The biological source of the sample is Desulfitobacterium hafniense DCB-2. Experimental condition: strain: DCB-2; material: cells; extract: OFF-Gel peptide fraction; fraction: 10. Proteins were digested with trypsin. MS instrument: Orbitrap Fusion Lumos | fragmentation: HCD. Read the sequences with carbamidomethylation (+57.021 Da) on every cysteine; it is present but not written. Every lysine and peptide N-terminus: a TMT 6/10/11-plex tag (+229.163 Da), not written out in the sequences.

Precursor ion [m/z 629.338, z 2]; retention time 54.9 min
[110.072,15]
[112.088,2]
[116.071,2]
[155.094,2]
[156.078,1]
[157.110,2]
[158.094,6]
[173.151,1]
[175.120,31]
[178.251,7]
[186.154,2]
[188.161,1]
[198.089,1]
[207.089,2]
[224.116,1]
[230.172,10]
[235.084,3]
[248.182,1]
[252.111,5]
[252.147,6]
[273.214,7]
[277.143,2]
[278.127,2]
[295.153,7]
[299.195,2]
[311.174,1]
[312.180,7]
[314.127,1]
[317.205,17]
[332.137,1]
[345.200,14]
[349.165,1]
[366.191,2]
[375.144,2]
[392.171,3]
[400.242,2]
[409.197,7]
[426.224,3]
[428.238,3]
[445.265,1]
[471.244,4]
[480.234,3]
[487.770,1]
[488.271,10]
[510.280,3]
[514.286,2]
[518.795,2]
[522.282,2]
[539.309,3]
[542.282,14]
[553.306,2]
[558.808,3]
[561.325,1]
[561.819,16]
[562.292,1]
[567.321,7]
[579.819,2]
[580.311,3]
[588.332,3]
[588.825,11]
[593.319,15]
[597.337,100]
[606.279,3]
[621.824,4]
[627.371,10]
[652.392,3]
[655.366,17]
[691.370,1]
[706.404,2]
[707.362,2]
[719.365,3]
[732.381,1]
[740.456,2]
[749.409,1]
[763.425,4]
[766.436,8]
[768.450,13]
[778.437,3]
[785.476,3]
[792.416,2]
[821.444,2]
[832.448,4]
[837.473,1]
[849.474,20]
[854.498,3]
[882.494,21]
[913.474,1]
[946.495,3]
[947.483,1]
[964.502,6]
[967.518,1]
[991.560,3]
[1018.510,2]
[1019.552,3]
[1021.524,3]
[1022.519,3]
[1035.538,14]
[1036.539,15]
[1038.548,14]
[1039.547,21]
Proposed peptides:
#1 DM[Oxidation]NLLNHR (confidence 99%)
Modified residues: oxidation on M2
Elemental formula: C49[13C]4H89N16[15N]O16S
Theoretical neutral mass: 1256.6498 Da
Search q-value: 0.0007
Measured neutral mass: 1256.661 Da
Annotation: {"175.120": "y1", "312.180": "y2", "426.224": "y3", "539.309": "y4", "652.392": "y5", "766.436": "y6", "913.474": "y7", "345.200": "b1", "606.279": "b3", "719.365": "b4", "832.448": "b5", "946.495": "b6", "542.282": "b7²⁺", "157.110": "y1-H2O", "158.094": "y1-NH3", "295.153": "y2-NH3", "409.197": "y3-NH3", "522.282": "y4-NH3", "749.409": "y6-NH3", "849.474": "y7-CH4SO", "428.238": "b2-CH4SO", "655.366": "b4-CH4SO", "768.450": "b5-CH4SO", "882.494": "b6-CH4SO", "1019.552": "b7-CH4SO", "317.205": "a1", "691.370": "a4", "597.337": "parent-CH4SO²⁺", "110.072": "immonium H", "112.088": "immonium R-NH3", "230.172": "whole tag"}